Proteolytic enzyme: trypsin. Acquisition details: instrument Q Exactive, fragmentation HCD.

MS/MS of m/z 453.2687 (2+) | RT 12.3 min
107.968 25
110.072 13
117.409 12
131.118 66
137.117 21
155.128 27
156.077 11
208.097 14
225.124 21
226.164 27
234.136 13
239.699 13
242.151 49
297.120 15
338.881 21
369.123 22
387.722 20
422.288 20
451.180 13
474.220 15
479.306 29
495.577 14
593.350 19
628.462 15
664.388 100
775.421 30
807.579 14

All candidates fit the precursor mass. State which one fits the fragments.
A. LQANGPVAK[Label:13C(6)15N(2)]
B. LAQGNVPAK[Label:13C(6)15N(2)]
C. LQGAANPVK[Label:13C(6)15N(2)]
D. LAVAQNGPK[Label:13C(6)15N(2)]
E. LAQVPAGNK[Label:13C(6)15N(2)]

Answer A: LQANGPVAK[Label:13C(6)15N(2)].

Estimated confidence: near certain
What each peak is: 155.128 = y1, 226.164 = y2, 422.288 = y4, 479.306 = y5, 593.350 = y6, 664.388 = y7, 242.151 = b2, 137.117 = y1-H2O, 775.421 = y8-NH3, 225.124 = b2-NH3